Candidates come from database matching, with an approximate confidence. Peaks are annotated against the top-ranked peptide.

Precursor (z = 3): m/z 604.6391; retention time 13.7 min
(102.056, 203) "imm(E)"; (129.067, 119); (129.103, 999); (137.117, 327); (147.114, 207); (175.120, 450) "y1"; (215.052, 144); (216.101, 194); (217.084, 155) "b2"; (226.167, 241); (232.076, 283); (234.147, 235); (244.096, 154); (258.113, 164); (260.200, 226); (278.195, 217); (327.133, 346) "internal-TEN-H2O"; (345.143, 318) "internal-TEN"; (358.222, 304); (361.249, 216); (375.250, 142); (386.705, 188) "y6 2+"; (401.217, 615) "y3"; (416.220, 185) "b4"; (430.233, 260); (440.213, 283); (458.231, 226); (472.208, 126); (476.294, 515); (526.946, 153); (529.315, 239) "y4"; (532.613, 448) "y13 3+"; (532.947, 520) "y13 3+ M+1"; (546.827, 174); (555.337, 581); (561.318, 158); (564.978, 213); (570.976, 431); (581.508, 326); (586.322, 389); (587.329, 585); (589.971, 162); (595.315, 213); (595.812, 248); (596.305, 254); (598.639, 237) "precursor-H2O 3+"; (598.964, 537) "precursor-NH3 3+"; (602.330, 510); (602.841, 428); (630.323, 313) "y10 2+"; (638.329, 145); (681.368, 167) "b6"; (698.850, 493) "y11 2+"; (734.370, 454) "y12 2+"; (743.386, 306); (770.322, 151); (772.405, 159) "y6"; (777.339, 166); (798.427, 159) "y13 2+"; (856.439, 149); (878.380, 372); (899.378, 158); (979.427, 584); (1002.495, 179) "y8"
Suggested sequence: TDKAHKETENEKPER - high
Modifications: none
Monoisotopic mass: 1810.8810 Da
Precursor error: +8.0 ppm
Cleavages seen: 10 of 14
Organism: Homo sapiens
Measured neutral mass: 1810.895 Da

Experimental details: Organism of origin: Homo sapiens. Triplex SILAC-labelled cells treated with DMSO or lenalidomide; lysates digested, either anti-K-ε-GG (diGly) peptide enrichment or whole proteome; basic reversed-phase fractionation; LC-MS/MS on Q Exactive. Protein digestion was performed with trypsin. Which fragmentation method? HCD.